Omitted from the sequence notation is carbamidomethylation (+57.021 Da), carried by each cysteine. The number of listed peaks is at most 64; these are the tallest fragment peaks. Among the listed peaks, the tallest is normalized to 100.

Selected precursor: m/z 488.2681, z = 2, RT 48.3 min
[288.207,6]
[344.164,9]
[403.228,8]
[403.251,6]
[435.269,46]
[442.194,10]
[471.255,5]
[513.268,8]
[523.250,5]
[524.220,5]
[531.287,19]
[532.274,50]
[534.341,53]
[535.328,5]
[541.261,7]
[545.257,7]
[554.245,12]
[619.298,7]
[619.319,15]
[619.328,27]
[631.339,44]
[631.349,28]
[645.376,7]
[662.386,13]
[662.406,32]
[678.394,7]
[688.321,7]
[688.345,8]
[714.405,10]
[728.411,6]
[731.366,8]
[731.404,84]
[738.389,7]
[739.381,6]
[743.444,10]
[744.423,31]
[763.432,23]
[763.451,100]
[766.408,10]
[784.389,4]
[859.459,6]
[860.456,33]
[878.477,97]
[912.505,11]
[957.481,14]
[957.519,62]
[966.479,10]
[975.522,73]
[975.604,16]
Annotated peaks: 288.207 y(2); 435.269 y(3); 442.194 b(4); 513.268 a(5); 523.250 b(5)-H2O; 534.341 y(4); 541.261 b(5); 645.376 y(5)-NH3; 662.406 y(5); 688.321 b(6); 763.451 y(6); 784.389 b(7)-NH3; 860.456 y(7)-H2O; 878.477 y(7); 975.522 prec
ID: PDTQVFIR
Confidence: 0.99
Next best: -
Modifications: none
Monoisotopic mass: 974.5185 Da
Precursor error: +3.2 ppm
Backbone bonds with an ion: 6 of 7
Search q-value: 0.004
Neutral mass: 974.522 Da

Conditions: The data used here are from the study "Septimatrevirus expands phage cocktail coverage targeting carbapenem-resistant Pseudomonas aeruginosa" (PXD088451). The protease used was trypsin. Measured on timsTOF HT.